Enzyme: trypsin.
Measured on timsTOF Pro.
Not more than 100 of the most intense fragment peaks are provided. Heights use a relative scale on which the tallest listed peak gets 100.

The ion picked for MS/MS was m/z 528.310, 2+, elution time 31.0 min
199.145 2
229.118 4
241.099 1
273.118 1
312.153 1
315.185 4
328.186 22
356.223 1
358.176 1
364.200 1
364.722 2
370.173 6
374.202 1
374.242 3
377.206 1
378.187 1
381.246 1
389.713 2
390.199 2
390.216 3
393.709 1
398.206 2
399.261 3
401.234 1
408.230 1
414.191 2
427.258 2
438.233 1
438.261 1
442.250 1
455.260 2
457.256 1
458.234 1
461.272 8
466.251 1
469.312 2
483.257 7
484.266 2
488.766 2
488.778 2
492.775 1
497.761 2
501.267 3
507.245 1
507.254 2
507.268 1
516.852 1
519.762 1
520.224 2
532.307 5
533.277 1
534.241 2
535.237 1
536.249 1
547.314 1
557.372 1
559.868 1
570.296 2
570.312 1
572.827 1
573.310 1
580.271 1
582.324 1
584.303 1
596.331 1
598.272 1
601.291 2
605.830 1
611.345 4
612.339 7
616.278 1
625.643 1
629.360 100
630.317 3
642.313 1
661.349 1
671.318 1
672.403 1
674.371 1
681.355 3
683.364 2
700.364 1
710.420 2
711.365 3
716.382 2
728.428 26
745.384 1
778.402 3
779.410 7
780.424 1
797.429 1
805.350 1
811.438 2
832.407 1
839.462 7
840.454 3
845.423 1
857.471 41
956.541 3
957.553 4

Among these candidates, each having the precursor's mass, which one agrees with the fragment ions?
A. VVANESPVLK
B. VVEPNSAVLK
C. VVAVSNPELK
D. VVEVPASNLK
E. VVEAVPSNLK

Best fit: D
For the b and y ions, the match counts are 4 for A, 6 for B, 3 for C, 12 for D and 8 for E.

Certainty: 0.99
Matched peaks:
ion	m/z
b2+	199.145
internal VE	229.118
internal ASN	273.118
y6++	315.185
b3+	328.186
y7++	364.722
internal PASN	370.173
y3+	374.242
a4+	399.261
b4+	427.258
y4+	461.272
internal PASNL	483.257
y5+	532.307
y6-H2O+	611.345
y6-NH3+	612.339
y6+	629.360
y7-H2O+	710.420
y7+	728.428
b8-H2O+	778.402
y8-H2O+	839.462
y8-NH3+	840.454
y8+	857.471
y9+	956.541
y9+ iso1	957.553